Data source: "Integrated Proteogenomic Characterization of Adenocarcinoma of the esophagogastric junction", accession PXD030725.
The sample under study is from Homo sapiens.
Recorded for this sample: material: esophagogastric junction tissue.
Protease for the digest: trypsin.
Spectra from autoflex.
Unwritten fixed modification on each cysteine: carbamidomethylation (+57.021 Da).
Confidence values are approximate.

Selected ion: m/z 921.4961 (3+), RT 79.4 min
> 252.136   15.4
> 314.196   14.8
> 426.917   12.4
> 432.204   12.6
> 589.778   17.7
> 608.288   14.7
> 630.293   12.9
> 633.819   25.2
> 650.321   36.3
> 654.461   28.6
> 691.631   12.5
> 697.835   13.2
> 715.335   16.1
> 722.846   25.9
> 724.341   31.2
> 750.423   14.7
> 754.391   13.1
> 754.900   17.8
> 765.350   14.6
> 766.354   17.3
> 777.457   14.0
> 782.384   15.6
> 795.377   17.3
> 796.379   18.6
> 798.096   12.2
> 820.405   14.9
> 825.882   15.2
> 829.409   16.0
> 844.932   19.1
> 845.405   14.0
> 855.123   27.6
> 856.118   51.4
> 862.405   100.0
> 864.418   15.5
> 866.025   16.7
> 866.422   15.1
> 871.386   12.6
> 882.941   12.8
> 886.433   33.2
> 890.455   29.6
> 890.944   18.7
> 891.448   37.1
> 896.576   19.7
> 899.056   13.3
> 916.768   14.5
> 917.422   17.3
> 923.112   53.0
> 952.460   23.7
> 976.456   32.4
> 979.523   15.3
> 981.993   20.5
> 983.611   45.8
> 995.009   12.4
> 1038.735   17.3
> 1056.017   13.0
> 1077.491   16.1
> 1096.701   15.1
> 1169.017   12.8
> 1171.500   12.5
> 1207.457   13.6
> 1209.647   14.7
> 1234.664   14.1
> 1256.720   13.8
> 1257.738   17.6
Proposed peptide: TSGVYHIAGPGPQQLCISLEPALLLK [strong]
Calculated monoisotopic mass: 2761.4837 Da
Mass error: -6.2 ppm
Intensity explained: 18%
Cleavages seen: 8 of 25
Species: Homo sapiens
Observed mass: 2761.466 Da
Specificity: one end was not made by the enzyme
Residues the ladder does not order: T1-V4, Y5-A8, P10-L15, L19-E20, P21-K26
Identified fragments: 654.461 = y6, 829.409 = b8, 886.433 = b9, 890.455 = b17 2+, 896.576 = y8, 981.993 = b19-NH3 2+, 983.611 = y9, 1096.701 = y10, 1209.647 = y22 2+, 1256.720 = y11